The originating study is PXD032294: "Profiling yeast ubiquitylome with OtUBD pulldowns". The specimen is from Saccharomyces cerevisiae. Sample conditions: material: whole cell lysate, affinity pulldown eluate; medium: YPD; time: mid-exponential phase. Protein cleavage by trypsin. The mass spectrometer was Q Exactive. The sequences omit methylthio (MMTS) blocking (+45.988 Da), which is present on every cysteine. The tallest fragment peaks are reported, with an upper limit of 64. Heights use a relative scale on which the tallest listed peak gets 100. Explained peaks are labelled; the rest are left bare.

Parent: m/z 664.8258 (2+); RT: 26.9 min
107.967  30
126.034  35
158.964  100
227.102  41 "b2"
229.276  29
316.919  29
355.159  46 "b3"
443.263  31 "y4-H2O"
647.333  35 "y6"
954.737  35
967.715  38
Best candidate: PEQAQQGEQSVK - good
Theoretical neutral mass: 1327.6368 Da
Matched intensity: 34%
Bonds covered: 3 of 11
From protein: Activator of stress genes 1 (ASG1, P40467)
Protein positions: 2-13
Species: Saccharomyces cerevisiae